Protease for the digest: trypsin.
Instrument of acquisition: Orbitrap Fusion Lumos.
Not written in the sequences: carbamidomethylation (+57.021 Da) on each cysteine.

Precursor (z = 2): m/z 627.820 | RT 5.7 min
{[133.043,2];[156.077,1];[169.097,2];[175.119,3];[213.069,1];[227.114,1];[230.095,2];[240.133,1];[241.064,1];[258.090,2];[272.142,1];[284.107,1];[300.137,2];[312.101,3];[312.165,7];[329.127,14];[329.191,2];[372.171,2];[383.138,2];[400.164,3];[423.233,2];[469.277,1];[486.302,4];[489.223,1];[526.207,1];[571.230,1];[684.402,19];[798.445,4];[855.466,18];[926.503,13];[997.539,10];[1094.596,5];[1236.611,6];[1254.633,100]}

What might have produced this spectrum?
CPAAGNPTPTIR
Match confidence: 99%
Next best: none found

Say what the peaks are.
175.12 = y1 | 486.30 = y4 | 684.40 = y6 | 798.45 = y7 | 855.47 = y8 | 926.50 = y9 | 997.54 = y10 | 1094.60 = y11 | 258.09 = b2 | 329.13 = b3 | 400.16 = b4 | 571.23 = b6 | 469.28 = y4-NH3 | 133.04 = a1 | 230.10 = a2 | 372.17 = a4 | 169.10 = PA internal | 240.13 = PAA internal

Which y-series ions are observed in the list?
y1, y4, y6, y7, y8, y9, y10 and y11.